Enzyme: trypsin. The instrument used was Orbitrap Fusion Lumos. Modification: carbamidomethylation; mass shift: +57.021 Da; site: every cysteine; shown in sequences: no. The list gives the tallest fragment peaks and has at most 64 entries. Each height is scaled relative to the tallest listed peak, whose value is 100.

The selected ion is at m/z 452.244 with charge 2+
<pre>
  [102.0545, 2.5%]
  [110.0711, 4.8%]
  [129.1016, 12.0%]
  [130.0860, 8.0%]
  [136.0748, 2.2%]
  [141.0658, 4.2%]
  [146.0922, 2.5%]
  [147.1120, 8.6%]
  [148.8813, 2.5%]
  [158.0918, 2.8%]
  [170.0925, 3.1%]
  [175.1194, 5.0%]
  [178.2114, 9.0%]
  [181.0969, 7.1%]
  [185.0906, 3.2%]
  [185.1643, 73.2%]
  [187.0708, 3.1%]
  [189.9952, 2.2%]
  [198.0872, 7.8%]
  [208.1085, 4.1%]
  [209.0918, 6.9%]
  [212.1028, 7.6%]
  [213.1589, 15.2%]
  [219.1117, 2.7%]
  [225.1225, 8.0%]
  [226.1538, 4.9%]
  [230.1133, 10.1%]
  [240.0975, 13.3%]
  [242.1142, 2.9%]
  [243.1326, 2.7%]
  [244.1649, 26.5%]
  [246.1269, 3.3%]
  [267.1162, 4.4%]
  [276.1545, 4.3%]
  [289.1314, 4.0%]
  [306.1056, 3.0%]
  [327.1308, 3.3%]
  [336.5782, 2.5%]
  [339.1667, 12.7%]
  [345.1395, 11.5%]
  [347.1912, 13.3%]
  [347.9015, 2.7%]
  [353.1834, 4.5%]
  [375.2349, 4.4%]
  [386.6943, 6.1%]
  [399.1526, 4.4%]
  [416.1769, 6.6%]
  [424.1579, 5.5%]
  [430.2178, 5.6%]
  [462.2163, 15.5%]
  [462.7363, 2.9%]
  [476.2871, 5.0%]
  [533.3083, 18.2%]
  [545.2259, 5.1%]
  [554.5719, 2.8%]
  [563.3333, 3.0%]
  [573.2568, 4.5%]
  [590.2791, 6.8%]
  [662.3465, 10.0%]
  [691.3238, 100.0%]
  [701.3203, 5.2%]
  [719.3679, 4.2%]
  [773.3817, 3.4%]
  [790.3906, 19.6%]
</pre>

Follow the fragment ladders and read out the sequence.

Precursor neutral mass is 902.473 Da (m/z 452.244, charge state 2+).

y ladder as read from the C-terminus, with water plus a proton (19.018) as the base:
y1 147.1120: +128.0942 = K
y2 276.1545: +129.0425 = E
y3 347.1912: +71.0367 = A
y4 462.2163: +115.0251 = D
y5 590.2791: +128.0628 = Q
y6 691.3238: +101.0447 = T
y7 790.3906: +99.0668 = V
Remainder from the last y ion to MH+: 113.09 = L/I

For the matched peptide, LVTQDAEK, the calculated mass is 902.471 Da. Note that the steps do not separate L from I.

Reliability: very high, 99%
Ion assignments: {"102.05": "E immonium", "129.10": "y1-H2O", "130.09": "y1-NH3", "147.11": "y1", "185.16": "a2", "187.07": "int DA", "212.10": "int TQ-H2O", "213.16": "b2", "230.11": "int TQ", "276.15": "y2", "327.13": "int TQD-H2O", "345.14": "int TQD", "347.19": "y3", "386.69": "y7-H2O²⁺", "416.18": "int TQDA", "462.22": "y4", "590.28": "y5", "691.32": "y6", "790.39": "y7"}